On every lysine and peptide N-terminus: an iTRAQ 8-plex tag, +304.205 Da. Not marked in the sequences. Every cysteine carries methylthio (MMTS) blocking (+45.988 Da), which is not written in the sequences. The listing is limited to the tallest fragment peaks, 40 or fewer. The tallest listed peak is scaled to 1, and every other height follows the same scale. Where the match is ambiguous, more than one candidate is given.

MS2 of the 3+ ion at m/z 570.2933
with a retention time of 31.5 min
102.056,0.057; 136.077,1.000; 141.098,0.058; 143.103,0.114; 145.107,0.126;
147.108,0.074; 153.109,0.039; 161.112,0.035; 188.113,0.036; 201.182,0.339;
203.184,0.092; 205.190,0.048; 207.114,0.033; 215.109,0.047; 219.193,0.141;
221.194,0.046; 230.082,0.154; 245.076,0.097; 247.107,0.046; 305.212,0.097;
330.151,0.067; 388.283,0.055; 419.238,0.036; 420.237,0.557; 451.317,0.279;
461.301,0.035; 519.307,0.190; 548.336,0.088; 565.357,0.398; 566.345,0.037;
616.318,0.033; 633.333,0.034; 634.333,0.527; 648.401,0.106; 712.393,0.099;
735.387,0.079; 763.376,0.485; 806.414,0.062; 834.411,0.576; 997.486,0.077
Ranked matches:
#1 DVDEAYM[+15.9949]NK (prob. 99%)
Modified residues: oxidation on M7; Elemental formula: C59[13C]14H117N17[15N]2O25S; Monoisotopic mass: 1707.8599 Da; Mass error: -1.1 ppm; Intensity explained: 71%; Bonds covered: 8 of 8; Precursor neutral mass: 1707.858 Da
Peak annotations: 451.317: y1, 565.357: y2, 712.393: y3, 420.237: b1, 519.307: b2, 634.333: b3, 763.376: b4, 834.411: b5, 997.486: b6, 548.336: y2-NH3, 616.318: b3-H2O, 806.414: a5, 245.076: int. DE, 102.056: E immonium, 136.077: Y immonium, 305.212: intact tag

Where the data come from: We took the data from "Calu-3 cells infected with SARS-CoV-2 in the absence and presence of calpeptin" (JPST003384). The sample was sourced from Homo sapiens. Cell lysate proteins digested and fractionated (apparently cation exchange, CEX fractions); 85 min LC gradient on a TripleTOF 5600. Conditions of this sample: strain: Calu-3; material: cells. Digestion enzyme: trypsin. Analysis was carried out on TripleTOF 5600.